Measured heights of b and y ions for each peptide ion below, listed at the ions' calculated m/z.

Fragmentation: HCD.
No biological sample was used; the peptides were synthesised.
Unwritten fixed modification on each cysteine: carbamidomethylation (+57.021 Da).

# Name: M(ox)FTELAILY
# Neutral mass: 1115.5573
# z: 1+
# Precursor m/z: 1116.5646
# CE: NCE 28
mass/charge,int,label
295.1111,18,b2
295.1652,2,y2
396.1588,10,b3
525.2014,26,b4
638.2854,32,b5
709.3225,100,b6
822.4066,56,b7
935.4907,13,b8
END

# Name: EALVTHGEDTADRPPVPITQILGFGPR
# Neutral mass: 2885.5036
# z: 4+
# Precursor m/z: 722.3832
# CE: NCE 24
mass/charge,int,label
175.1190,1,y1
201.0870,6,b2
272.1717,4,y2
314.1711,2,b3
323.6872,7,y6(2+)
326.1767,1,b6(2+)
329.1932,16,y3
380.2292,3,y7(2+)
444.2585,3,y8(2+)
476.2616,15,y4
494.7823,7,y9(2+)
527.2460,1,b10(2+)
533.2831,100,y5
562.7646,1,b11(2+)
563.6128,3,b16(3+)
595.9637,5,b17(3+)
599.8508,9,y11(2+)
633.6584,5,b18(3+)
646.3671,75,y6
651.3461,1,b6
667.3409,7,b19(3+)
710.0272,3,b20(3+)
747.7219,5,b21(3+)
759.4512,26,y7
785.4166,1,b22(3+)
825.4311,4,y23(3+)
837.4101,6,b8
844.9156,63,b16(2+)
858.4539,5,y24(3+)
882.0018,2,y16(2+)
887.5098,13,y8
896.1486,8,y25(3+)
917.5203,2,y17(2+)
949.9839,25,b18(2+)
988.5574,10,y9
1000.5078,8,b19(2+)
1064.5371,40,b20(2+)
1101.6415,1,y10
1121.0791,14,b21(2+)
1206.1318,2,b23(2+)
END

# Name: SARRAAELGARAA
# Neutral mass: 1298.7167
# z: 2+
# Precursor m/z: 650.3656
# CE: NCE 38
mass/charge,int,label
159.0764,14,b2
161.0921,16,y2
315.1775,66,b3
317.1932,18,y3
445.2518,24,y5
471.2786,18,b4
493.2805,38,y10(2+)
558.3358,89,y6
570.3232,72,b11(2+)
571.3311,28,y11(2+)
605.8418,44,b12(2+)
687.3784,24,y7
742.3954,33,b7
758.4155,36,y8
829.4526,100,y9
985.5538,56,y10
END

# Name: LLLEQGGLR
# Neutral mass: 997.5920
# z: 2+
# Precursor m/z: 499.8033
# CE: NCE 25
mass/charge,int,label
175.1190,3,y1
227.1754,80,b2
265.6559,2,y5(2+)
340.2595,11,b3
345.2245,2,y3
386.7192,28,y7(2+)
402.2459,18,y4
443.2613,10,y8(2+)
469.3021,4,b4
530.3045,31,y5
597.3607,2,b5
659.3471,45,y6
772.4312,100,y7
885.5153,9,y8
END

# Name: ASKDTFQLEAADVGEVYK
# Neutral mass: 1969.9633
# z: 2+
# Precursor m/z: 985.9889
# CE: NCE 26
mass/charge,int,label
310.1761,75,y2
402.1983,50,b4
409.2445,25,y3
503.2460,25,b5
595.3086,50,y5
650.3144,50,b6
694.3770,75,y6
778.3730,50,b7
809.4039,50,y7
880.4411,50,y8
891.4570,50,b8
906.9543,75,y16(2+)
951.4782,100,y9
1020.4996,50,b9
1080.5208,100,y10
1193.6049,75,y11
1277.6008,50,b12
1321.6635,50,y12
END

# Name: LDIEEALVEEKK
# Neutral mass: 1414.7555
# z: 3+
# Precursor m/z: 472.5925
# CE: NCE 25
mass/charge,int,label
147.1128,3,y1
229.1183,31,b2
275.2078,8,y2
316.6843,4,y5(2+)
342.2024,2,b3
373.2263,2,y6(2+)
404.2504,4,y3
408.7449,2,y7(2+)
471.2449,1,b4
473.2662,10,y8(2+)
533.2930,15,y4
537.7875,26,y9(2+)
594.3295,88,y10(2+)
600.2875,2,b5
632.3614,21,y5
651.8430,100,y11(2+)
671.3246,10,b6
745.4454,9,y6
784.4087,4,b7
816.4825,9,y7
945.5251,14,y8
1074.5677,10,y9
END